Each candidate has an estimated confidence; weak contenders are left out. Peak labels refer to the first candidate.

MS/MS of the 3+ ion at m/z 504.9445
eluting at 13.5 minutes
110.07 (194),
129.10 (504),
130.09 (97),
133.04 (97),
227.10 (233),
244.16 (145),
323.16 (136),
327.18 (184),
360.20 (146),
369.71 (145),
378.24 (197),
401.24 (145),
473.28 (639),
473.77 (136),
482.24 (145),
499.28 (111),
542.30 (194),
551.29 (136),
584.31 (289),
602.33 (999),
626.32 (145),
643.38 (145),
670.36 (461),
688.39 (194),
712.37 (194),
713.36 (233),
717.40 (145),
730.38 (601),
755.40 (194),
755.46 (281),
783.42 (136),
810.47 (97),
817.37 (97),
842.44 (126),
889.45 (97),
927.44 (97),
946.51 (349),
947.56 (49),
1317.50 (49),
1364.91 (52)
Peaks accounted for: 360.20 [y3 +NAR]; 473.28 [y4 +L]; 602.33 [y5 +E]; 730.38 [y6 +Q]; 542.30 [b5]; 670.36 [b6 +Q]; 584.31 [y5-H2O]; 712.37 [y6-H2O]; 713.36 [y6-NH3]; 499.28 [p-NH3(3+)]
Best match: KRAEGQLQELNAR (confidence 99%)
PTMs: none; Chemical formula: C62H109N23O21; Backbone bonds with an ion: 6 of 12; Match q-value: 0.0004; Neutral mass: 1511.812 Da; Residues the ladder does not order: K1-G5, N11-R13

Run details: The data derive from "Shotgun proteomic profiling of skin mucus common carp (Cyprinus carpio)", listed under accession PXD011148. The sample derives from Cyprinus carpio. Mucus solubilized in urea/thiourea/CHAPS lysis buffer, sonicated; 1D SDS-PAGE, silver staining, in-gel trypsin digestion; nano-LC on a 25 cm PepMap C18 column, TripleTOF 5600+ with IDA library runs and SWATH quantification. Sample conditions: material: skin mucus; treatment: Ichthyophthirius multifiliis exposure by cohabitation; time: 9 days post-exposure; group: exposed 9 days. The peptides come from proteins digested with trypsin. Spectrometer: TripleTOF 5600.